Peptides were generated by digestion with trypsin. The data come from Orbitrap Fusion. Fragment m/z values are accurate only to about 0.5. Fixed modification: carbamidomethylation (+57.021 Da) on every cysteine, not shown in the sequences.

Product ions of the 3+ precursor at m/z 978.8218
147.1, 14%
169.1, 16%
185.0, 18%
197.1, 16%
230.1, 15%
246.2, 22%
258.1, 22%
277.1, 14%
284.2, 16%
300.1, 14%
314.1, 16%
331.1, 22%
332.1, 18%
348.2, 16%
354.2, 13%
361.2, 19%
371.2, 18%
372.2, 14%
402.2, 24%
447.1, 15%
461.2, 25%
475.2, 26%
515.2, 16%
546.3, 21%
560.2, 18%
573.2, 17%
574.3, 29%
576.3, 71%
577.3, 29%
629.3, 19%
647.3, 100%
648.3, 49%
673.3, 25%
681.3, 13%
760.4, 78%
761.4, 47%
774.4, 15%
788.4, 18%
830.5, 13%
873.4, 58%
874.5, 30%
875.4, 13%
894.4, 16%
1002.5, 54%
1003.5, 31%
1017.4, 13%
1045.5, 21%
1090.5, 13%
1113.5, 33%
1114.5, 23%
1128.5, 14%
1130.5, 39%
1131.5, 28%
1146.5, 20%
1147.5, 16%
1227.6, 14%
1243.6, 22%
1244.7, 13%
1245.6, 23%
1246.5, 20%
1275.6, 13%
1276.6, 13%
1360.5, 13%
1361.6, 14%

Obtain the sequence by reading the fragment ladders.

Precursor m/z = 978.8218, charge = 3+, neutral mass = 2933.444 Da.

y ions in order from the C-terminus, measured from water plus a proton (19.018):
y1 147.1: +128.1 = K/Q
y2 246.2: +99.1 = V
y3 361.2: +115.0 = D
y4 475.2: +114.0 = N
y5 576.3: +101.1 = T
y6 647.3: +71.0 = A
y7 760.4: +113.1 = L/I
y8 873.4: +113.0 = L/I
y9 1002.5: +129.1 = E
y10 1130.5: +128.0 = K/Q
y11 1243.6: +113.1 = L/I
Going from the last y ion to the whole peptide (MH+): 1690.9 = residues not identified by this step

b ladder, starting at 1.007 for a proton, read from the N-terminus:
b2 185.0: +184.0 = tentatively A + L/I, or P + S, order unknown
b3 314.1: +129.1 = E
b4 461.2: +147.1 = maybe F, or M(+15.99)
b5 574.3: +113.1 = L/I
b6 673.3: +99.0 = V
b7 788.4: +115.1 = D
b9 1045.5: +257.1 = tentatively A + W, or C(+57.02) + P, or E + K/Q, or R + T, order unknown
b10 1146.5: +101.0 = T
b11 1245.6: +99.1 = V
b12 1360.5: +114.9 = D

From b 1360.5, y 1243.6 and the neutral mass: 331.4 = residues not identified by this step

That gives {184.0}E{147.1}LVD{257.1}TVD{331.4}L(K/Q)ELLATNDV(K/Q); these steps do not settle the rest. L stands for leucine or isoleucine, which have the same mass.

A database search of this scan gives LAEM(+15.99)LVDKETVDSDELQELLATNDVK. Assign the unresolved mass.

The gap of 184.0 is LA, calculated 184.121.
The gap of 147.1 is M(+15.99), calculated 147.035.
The gap of 257.1 is KE, calculated 257.138.
The gap of 331.4 is SDE, calculated 331.102.
Peptide mass: 2933.443 Da (calculated).

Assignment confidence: secure
Matched peaks: y1 147.1, b2 185.0, y2 246.2, b3 314.1, y3 361.2, b4 461.2, y4 475.2, a5 546.3, b5 574.3, y5 576.3, y5+i 577.3, y6-H2O 629.3, y6 647.3, y6+i 648.3, b6 673.3, b12^2 681.3, y7 760.4, y7+i 761.4, b7 788.4, y8 873.4, y8+i 874.5, y9 1002.5, y9+i 1003.5, b9 1045.5, y10-NH3 1113.5, y10-NH3+i 1114.5, b10-H2O 1128.5, y10 1130.5, b10 1146.5, b10+i 1147.5, b11-H2O 1227.6, y11 1243.6, y11+i 1244.7, b11 1245.6, b11+i 1246.5, b12 1360.5